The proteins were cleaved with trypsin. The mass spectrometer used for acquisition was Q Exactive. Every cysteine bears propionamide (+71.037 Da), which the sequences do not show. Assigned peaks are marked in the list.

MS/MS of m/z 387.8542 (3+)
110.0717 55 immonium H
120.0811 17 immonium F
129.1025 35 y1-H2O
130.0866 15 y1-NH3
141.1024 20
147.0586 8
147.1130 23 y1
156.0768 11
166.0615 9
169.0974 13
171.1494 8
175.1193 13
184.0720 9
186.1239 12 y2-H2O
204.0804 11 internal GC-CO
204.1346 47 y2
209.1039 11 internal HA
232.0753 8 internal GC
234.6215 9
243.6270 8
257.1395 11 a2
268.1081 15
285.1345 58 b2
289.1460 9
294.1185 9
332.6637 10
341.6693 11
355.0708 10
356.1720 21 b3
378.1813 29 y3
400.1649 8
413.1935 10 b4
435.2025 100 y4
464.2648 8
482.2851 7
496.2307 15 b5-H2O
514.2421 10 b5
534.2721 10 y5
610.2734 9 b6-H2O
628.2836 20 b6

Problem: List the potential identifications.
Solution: {"FHAGTNVGCGK": "99%"}

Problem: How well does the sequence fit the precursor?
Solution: Theory gives m/z 387.8538; the error is then +0.9 ppm.

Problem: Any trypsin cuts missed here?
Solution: Missed cleavages: none.